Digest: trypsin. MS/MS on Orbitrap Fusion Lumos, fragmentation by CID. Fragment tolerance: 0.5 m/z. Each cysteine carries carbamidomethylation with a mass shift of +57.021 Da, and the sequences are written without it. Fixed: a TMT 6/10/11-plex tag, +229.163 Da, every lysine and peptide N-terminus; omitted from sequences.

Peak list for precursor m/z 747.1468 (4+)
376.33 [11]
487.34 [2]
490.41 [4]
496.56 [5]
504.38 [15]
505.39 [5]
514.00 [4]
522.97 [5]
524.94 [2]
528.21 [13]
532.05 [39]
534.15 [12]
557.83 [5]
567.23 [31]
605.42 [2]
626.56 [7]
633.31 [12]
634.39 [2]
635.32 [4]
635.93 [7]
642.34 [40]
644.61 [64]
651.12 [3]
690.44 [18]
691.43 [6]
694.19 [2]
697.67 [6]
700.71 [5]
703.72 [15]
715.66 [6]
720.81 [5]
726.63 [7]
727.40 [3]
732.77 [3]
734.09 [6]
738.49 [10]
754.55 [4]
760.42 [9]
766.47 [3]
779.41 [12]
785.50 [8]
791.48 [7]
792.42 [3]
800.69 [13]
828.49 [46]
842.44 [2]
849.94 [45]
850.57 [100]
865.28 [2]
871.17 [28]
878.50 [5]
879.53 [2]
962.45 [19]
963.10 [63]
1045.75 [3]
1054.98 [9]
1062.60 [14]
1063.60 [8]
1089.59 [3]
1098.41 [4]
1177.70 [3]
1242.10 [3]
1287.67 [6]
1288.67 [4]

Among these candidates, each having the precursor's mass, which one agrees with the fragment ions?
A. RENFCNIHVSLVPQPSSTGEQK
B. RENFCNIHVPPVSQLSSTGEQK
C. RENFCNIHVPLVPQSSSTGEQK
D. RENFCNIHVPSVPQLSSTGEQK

Candidate A, RENFCNIHVSLVPQPSSTGEQK. Ion matches (b and y): 29 for A, 18 for B, 17 for C and 19 for D.

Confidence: near certain
Fragment assignments:
644.61 → y10 2+
828.49 → b20 3+
849.94 → b12 2+
642.34 → b14 3+
532.05 → y8 2+
567.23 → b12 3+
871.17 → b21 3+
962.45 → b14 2+
690.44 → y4
504.38 → y2
703.72 → b16 3+
1062.60 → y8
800.69 → b11 2+
633.31 → y3
534.15 → b11 3+
376.33 → y1
1054.98 → b16 2+
1063.60 → y8 M+1
791.48 → y5
1287.67 → y10
691.43 → y4 M+1
878.50 → y6
505.39 → y2 M+1
1288.67 → y10 M+1
792.42 → y5 M+1
634.39 → y3 M+1
879.53 → y6 M+1